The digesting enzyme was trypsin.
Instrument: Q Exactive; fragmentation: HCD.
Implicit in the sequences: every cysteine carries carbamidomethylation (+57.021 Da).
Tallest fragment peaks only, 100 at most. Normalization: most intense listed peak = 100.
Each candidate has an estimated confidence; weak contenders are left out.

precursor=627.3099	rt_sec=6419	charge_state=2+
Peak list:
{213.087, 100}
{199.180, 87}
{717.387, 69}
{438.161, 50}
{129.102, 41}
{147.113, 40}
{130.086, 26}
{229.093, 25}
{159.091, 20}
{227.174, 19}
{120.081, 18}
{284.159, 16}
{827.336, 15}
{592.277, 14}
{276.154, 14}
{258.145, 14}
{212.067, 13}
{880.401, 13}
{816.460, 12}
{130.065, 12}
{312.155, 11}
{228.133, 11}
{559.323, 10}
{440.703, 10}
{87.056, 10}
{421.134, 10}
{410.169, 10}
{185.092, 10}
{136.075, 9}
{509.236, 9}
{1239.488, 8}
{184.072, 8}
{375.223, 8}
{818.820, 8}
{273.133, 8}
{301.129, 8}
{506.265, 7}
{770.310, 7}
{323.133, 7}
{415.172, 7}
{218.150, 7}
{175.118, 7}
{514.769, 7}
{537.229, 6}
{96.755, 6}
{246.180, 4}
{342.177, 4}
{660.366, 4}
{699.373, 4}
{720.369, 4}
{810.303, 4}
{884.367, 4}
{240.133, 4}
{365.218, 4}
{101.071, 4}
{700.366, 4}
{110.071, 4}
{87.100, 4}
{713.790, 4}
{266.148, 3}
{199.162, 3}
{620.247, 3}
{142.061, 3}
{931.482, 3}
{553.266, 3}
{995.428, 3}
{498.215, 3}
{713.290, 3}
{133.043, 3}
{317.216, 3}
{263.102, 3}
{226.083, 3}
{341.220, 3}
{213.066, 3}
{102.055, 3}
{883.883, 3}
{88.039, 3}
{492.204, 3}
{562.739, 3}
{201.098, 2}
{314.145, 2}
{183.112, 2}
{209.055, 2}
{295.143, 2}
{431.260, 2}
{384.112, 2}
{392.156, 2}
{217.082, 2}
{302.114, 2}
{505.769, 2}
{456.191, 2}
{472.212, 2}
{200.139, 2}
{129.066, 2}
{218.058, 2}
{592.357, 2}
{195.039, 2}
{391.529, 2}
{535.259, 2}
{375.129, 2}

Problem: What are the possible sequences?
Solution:
1) [-17.0265]-QNPDVGTGANAVK (prob. 99%)

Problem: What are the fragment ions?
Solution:
- y8, 717.387
- b4, 438.161
- y1-H2O, 129.102
- y1, 147.113
- y1-NH3, 130.086
- internal VGT, 258.145
- y9, 816.460
- internal PDV, 312.155
- y6, 559.323
- imm. N, 87.056
- b4-NH3, 421.134
- a4, 410.169
- a5, 509.236
- b3, 323.133
- y11++, 514.769
- b5, 537.229
- y2, 246.180
- y7, 660.366
- y8-H2O, 699.373
- internal VGT-H2O, 240.133
- imm. Q, 101.071
- y8-NH3, 700.366
- y10, 931.482
- y3, 317.216
- b2, 226.083
- imm. D, 88.039
- internal GANA, 314.145
- b2-NH3, 209.055
- y4, 431.260
- y11-H2O++, 505.769
Another precursor seems to contribute: ILNNWDEDCKGCVEK, charge 3, m/z 627.28; its peaks: b2 227.174, y2 276.154, b3 341.220, y3 375.223, y5 592.277, y6 720.369, y7 880.401, y8 995.428, y10 1239.488